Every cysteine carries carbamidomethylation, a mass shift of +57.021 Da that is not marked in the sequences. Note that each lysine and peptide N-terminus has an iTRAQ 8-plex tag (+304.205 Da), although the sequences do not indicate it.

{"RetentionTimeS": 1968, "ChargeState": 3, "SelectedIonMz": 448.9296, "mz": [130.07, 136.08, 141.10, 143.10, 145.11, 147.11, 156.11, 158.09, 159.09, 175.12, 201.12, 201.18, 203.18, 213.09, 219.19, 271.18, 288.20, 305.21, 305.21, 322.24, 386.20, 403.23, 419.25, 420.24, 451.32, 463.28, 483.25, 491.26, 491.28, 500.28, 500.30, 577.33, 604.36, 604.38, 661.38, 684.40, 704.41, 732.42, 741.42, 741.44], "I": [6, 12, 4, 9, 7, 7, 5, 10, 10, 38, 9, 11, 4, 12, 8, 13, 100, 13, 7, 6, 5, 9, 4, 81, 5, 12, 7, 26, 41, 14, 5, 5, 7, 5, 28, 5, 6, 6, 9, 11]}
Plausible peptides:
  DALGALPDLR (confident, 99%)
PTMs: only the fixed ones | Chemical formula: C52[13C]7H101N16[15N]O18 | Calculated monoisotopic mass: 1343.7716 Da | Precursor error: -3.4 ppm | Backbone bonds with an ion: 9 of 9 | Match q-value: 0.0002 | Species: Felis catus | Observed mass: 1343.767 Da
Fragment ions: 158.09 is y1-NH3 | 175.12 is y1 | 213.09 is int. PD | 271.18 is y2-NH3 | 288.20 is y2 | 305.21 is intact tag | 386.20 is y3-NH3 | 403.23 is y3 | 419.25 is y8-NH3++ | 420.24 is b1 | 463.28 is y9++ | 483.25 is y4-NH3 | 491.28 is b2 | 500.28 is y4 | 604.36 is b3 | 661.38 is b4 | 684.40 is y6 | 732.42 is b5 | 741.42 is y7

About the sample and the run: The sample is from Felis catus. Sample conditions: time: 7 days post-infection. The peptides come from proteins digested with trypsin. Recorded on TripleTOF 5600.